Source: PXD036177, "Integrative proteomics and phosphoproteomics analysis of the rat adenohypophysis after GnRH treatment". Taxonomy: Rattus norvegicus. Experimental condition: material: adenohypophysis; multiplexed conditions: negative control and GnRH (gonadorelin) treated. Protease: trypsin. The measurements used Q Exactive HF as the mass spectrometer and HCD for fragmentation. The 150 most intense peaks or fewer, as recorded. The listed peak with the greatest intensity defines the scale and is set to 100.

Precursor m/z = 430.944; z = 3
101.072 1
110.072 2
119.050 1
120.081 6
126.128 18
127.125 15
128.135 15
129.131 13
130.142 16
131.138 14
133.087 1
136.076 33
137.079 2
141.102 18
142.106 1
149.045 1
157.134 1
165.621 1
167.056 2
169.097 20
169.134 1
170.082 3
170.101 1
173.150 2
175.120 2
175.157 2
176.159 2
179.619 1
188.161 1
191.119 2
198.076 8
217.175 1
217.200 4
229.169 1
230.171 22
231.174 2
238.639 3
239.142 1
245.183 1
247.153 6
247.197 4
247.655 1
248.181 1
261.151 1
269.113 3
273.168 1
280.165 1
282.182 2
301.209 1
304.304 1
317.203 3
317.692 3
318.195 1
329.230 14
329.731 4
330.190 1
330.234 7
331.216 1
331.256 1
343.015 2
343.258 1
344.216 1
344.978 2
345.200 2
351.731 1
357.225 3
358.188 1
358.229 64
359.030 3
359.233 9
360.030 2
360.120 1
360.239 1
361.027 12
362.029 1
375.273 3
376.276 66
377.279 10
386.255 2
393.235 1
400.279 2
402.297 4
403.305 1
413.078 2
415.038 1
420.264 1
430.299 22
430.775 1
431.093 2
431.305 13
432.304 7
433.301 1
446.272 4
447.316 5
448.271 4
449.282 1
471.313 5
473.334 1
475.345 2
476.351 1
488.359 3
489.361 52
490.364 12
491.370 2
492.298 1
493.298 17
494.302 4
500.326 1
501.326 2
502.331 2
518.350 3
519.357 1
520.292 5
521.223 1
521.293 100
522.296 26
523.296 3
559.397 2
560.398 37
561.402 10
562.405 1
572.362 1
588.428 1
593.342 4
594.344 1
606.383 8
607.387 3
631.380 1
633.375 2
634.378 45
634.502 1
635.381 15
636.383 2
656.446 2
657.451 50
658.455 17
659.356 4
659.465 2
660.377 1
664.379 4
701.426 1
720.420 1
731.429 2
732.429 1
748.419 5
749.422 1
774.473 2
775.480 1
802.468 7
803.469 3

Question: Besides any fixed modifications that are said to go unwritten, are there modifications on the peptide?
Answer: Yes, it bears a TMT 6/10/11-plex tag on the N-terminus and a TMT 6/10/11-plex tag on K7.

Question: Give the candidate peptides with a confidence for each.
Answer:
#1 (tmt)-QYLPAIK(tmt) (99%)

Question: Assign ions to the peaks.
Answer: 101.07 imm Q, 126.13 tag reporter, 127.13 tag reporter, 128.14 tag reporter, 129.13 tag reporter, 130.14 tag reporter, 131.14 tag reporter, 136.08 imm Y, 137.08 imm Y M+1, 141.10 int(PA-CO), 142.11 int(PA-CO) M+1, 169.10 int(PA), 170.10 int(PA) M+1, 230.17 whole tag, 231.17 whole tag M+1, 245.18 y2 2+, 282.18 int(LPA), 329.23 y4 2+, 329.73 y4 2+ M+1, 358.23 b1, 359.23 b1 M+1, 360.24 b1 M+2, 376.28 y1, 377.28 y1 M+1, 489.36 y2, 490.36 y2 M+1, 491.37 y2 M+2, 493.30 a2, 494.30 a2 M+1, 521.29 b2, 522.30 b2 M+1, 523.30 b2 M+2, 560.40 y3, 561.40 y3 M+1, 562.41 y3 M+2, 606.38 a3, 607.39 a3 M+1, 634.38 b3, 635.38 b3 M+1, 636.38 b3 M+2, 657.45 y4, 658.46 y4 M+1, 731.43 b4, 732.43 b4 M+1, 774.47 a5, 775.48 a5 M+1, 802.47 b5, 803.47 b5 M+1

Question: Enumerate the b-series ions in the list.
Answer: b1, b2, b3, b4 and b5.